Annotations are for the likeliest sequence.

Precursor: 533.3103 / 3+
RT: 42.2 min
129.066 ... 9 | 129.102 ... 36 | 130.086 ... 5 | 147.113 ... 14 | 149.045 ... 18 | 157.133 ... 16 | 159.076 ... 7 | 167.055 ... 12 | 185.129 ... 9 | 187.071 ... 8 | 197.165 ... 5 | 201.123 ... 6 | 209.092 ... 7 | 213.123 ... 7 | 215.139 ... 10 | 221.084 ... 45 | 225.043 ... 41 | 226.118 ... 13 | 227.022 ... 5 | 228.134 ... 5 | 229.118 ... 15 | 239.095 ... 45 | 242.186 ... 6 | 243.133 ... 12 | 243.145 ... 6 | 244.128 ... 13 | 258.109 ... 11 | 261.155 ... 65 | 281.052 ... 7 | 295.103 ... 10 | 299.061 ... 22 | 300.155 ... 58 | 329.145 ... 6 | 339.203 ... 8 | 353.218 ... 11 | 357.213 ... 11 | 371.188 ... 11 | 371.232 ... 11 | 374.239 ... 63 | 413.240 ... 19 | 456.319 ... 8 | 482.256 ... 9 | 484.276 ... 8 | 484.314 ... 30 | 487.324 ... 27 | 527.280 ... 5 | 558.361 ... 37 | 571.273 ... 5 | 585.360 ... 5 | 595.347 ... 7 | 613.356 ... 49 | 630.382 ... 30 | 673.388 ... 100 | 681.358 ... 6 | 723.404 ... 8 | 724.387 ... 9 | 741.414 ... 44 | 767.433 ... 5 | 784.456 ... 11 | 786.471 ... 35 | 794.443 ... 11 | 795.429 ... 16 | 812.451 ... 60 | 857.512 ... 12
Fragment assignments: y1 147.113 | y2 261.155 | y3 374.239 | y4 487.324 | y5 558.361 | y6 673.388 | y7 786.471 | y8 857.512 | b2 242.186 | b3 371.232 | b4 484.314 | b5 613.356 | b6 741.414 | b7 812.451 | y1-18 129.102 | y1-17 130.086 | y2-18 243.145 | y2-17 244.128 | y3-17 357.213 | b3-18 353.218 | b5-18 595.347 | b6-18 723.404 | b6-17 724.387 | b7-18 794.443 | b7-17 795.429 | a4 456.319 | a5 585.360 | a7 784.456 | int. AL-28 157.133 | int. DA-28 159.076 | int. AL 185.129 | int. DA 187.071 | int. LD-28 201.123 | int. LE-28 215.139 | int. LN 228.134 | int. LD 229.118 | int. LE 243.133 | int. EQ 258.109 | int. ALD 300.155 | int. EQA 329.145 | int. LDAI 413.240
Likeliest peptide: KLEIEQALDAILNK
Probability: 99%
Mods: none
Calculated mass: 1596.9087 Da
Precursor mass error: +0.2 ppm
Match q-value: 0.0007
Precursor neutral mass: 1596.909 Da
Stretches of unproven order: K1-L2

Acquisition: enzyme=trypsin. Data acquired on Orbitrap Fusion.